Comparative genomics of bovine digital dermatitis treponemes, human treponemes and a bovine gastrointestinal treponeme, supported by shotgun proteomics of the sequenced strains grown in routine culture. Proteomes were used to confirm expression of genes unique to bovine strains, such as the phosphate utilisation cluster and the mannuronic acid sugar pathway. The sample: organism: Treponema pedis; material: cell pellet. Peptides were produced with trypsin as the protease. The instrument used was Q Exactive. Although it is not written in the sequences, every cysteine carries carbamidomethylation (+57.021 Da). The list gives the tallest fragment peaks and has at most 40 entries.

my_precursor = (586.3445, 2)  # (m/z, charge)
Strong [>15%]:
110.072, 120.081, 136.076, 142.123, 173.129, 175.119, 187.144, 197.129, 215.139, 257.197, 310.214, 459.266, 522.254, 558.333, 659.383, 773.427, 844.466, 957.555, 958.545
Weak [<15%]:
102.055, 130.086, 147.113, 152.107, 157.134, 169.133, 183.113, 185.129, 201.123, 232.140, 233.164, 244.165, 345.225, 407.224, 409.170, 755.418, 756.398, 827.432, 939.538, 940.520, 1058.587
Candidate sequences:
1) LTLANTVNIGR, probability 99%
Mods: none
Chemical formula: C50H90N16O16
Calculated monoisotopic mass: 1170.6721 Da
Mass error: +2.0 ppm
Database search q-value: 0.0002
Residues whose order the peaks leave open: none
Peaks accounted for: 157.134 internal-LA-CO; 173.129 internal-TV-CO; 175.119 y1; 183.113 internal-TV-H2O; 185.129 internal-LA; 187.144 a2; 197.129 b2-H2O; 201.123 internal-TV; 215.139 b2; 232.140 y2; 310.214 b3-H2O; 345.225 y3; 459.266 y4; 558.333 y5; 659.383 y6; 755.418 y7-H2O; 756.398 y7-NH3; 773.427 y7; 827.432 y8-NH3; 844.466 y8; 939.538 y9-H2O; 940.520 y9-NH3; 957.555 y9; 1058.587 y10